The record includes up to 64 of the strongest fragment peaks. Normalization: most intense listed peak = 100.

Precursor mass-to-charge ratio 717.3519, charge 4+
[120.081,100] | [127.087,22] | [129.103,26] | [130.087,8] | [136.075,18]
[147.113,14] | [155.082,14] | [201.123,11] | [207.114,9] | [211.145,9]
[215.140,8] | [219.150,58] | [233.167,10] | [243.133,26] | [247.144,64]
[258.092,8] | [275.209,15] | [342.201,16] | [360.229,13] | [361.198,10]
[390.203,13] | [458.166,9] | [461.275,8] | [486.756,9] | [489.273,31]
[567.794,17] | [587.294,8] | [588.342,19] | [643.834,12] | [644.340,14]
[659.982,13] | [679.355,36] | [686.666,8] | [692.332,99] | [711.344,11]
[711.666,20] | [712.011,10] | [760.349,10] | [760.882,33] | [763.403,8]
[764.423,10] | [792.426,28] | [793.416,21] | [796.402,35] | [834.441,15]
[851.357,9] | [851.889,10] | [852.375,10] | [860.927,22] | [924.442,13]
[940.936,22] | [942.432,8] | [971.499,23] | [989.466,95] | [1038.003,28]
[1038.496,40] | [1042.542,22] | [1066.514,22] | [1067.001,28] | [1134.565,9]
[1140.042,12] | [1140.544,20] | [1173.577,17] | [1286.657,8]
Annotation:
y1 147.113
y2 275.209
y6 763.403
y7 834.441
y8 971.499
y9 1042.542
y10 1173.577
y10^2 587.294
y11 1286.657
y11^2 643.834
y12^2 679.355
y13^2 760.882
y14^2 796.402
y15^2 860.927
y16^2 940.936
y17^2 989.466
y17^3 659.982
y18^2 1038.003
y18^3 692.332
y19^2 1066.514
y19^3 711.344
y20^2 1140.042
b2 247.144
b3 360.229
b4 489.273
b5 588.342
b7 792.426
y1-H2O 129.103
y1-NH3 130.087
a2 219.150
a4 461.275
internal-GP-CO 127.087
internal-GP 155.082
internal-IE-CO 215.140
internal-IE 243.133
internal-PC[+57.0215] 258.092
internal-IEV 342.201
internal-FIE 390.203
F immonium 120.081
Y immonium 136.075
y11^2 isotope 644.340
y18^2 isotope 1038.496
y20^2 isotope 1140.544
Candidate: VFIEVFGPPC[+57.0215]EAYALMAHAMEEVKK
Assignment confidence: 99%
Close rivals: none
Mods: carbamidomethylation on C10 | Precursor mass error: -4.1 ppm | Share of listed intensity explained: 82% | Species: Homo sapiens | Neutral mass: 2865.378 Da | Residues the ladder does not order: V1-F2, M20-V23

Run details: The biological material was derived from Homo sapiens. Conditions of this sample: material: cell lysate affinity pull-down. Digestion protease: trypsin. Note that the data were acquired on Q Exactive Plus with HCD fragmentation.